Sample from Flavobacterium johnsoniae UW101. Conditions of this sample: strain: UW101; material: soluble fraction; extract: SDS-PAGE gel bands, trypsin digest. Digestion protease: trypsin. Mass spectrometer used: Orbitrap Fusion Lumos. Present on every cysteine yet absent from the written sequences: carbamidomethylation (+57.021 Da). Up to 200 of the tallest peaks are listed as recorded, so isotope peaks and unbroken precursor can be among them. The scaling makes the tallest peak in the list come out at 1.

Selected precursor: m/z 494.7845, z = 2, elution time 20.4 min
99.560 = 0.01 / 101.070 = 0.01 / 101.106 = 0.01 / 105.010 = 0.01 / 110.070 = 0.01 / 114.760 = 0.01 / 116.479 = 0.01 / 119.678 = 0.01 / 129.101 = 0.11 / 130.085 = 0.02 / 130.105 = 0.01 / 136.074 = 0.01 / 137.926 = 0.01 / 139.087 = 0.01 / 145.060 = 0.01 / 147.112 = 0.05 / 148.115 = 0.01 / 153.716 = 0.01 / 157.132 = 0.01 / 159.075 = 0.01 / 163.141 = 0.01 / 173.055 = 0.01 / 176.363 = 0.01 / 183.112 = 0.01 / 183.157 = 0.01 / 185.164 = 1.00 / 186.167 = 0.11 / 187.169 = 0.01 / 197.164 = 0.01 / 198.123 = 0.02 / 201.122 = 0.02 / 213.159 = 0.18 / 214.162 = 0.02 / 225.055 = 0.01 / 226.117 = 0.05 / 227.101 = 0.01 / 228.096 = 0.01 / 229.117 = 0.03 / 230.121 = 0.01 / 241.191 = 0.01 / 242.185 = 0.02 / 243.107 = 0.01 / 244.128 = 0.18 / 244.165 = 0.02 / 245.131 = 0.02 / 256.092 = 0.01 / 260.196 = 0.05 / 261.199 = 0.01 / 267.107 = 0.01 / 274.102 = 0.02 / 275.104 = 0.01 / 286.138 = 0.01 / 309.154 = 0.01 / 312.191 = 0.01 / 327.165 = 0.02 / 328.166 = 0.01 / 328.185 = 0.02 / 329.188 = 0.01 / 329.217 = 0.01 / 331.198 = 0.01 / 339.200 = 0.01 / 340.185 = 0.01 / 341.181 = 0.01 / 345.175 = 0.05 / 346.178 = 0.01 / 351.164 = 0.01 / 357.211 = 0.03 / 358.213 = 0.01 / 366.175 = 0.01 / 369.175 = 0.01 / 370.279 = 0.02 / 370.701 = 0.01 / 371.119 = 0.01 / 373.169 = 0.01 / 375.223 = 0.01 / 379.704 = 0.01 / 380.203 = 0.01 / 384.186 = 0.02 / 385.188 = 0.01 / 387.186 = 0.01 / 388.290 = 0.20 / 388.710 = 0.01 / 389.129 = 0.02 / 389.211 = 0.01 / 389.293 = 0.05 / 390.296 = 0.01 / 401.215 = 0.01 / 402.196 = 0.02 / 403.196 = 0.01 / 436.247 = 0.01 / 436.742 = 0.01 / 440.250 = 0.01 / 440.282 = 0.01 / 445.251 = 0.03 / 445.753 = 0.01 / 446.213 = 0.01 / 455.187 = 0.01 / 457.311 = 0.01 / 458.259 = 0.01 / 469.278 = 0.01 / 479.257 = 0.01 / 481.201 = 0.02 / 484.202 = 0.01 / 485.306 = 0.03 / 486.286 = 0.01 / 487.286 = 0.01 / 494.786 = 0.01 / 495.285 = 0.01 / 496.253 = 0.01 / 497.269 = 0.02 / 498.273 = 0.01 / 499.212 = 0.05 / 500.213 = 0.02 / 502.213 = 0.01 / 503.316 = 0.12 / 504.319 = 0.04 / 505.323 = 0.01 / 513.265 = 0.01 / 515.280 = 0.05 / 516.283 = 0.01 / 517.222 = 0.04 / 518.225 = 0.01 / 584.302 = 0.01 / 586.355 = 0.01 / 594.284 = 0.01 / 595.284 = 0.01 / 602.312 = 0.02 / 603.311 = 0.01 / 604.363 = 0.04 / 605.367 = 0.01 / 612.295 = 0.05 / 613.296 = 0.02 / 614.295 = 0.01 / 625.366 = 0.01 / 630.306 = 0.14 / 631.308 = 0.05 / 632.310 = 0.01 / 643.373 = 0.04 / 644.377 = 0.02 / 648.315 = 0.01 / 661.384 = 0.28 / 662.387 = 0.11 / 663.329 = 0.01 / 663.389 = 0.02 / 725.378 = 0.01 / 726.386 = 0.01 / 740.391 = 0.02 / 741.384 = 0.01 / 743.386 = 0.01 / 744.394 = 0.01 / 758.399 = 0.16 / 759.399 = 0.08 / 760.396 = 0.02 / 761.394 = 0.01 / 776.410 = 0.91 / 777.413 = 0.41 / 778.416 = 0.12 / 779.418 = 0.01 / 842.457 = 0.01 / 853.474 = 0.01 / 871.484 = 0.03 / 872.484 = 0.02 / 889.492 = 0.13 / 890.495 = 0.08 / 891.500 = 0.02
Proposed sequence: VIDGTN[+0.9840]KIK
Reliability: 99%
Also possible: none
PTMs: deamidation on N6 | Calculated mass: 987.5601 Da | Precursor error: -5.7 ppm | Share of listed intensity explained: 83% | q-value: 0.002 | Source protein: Hypothetical lipoprotein (Fjoh_5006, A5F9W8) | Residues: 220-228
Fragment matches:
147.112,y1
260.196,y2
388.290,y3
503.316,y4
604.363,y5
661.384,y6
331.198,y6++
776.410,y7
388.710,y7++
889.492,y8
445.251,y8++
213.159,b2
328.185,b3
842.457,b8
129.101,y1-H2O
130.085,y1-NH3
242.185,y2-H2O
370.279,y3-H2O
485.306,y4-H2O
486.286,y4-NH3
586.355,y5-H2O
643.373,y6-H2O
758.399,y7-H2O
379.704,y7-H2O++
871.484,y8-H2O
436.247,y8-H2O++
436.742,y8-NH3++
185.164,a2
494.786,precursor++
145.060,int DG-CO
159.075,int GT
173.055,int DG
201.122,int ID-CO
229.117,int ID
244.128,int N[+0.9840]K
256.092,int DGT-H2O
274.102,int DGT
286.138,int IDG
327.165,int TN[+0.9840]K-H2O
345.175,int TN[+0.9840]K
357.211,int N[+0.9840]KI
387.186,int IDGT
389.129,int DGTN[+0.9840]
402.196,int GTN[+0.9840]K
458.259,int TN[+0.9840]KI
101.106,K immonium
130.105,y1-H2O isotope
148.115,y1 isotope
186.167,a2 isotope
187.169,a2 2nd isotope
214.162,b2 isotope
230.121,int ID isotope
245.131,int N[+0.9840]K isotope
261.199,y2 isotope
275.104,int DGT isotope
328.166,int TN[+0.9840]K-H2O isotope
329.188,b3 isotope
346.178,int TN[+0.9840]K isotope
358.213,int N[+0.9840]KI isotope
380.203,y7-H2O++ isotope
389.211,y7++ isotope
403.196,int GTN[+0.9840]K isotope
445.753,y8++ isotope
504.319,y4 isotope
505.323,y4 2nd isotope
605.367,y5 isotope
644.377,y6-H2O isotope
662.387,y6 isotope
663.389,y6 2nd isotope
759.399,y7-H2O isotope
760.396,y7-H2O 2nd isotope
761.394,y7-H2O 3rd isotope
777.413,y7 isotope
778.416,y7 2nd isotope
779.418,y7 3rd isotope
872.484,y8-H2O isotope
890.495,y8 isotope
891.500,y8 2nd isotope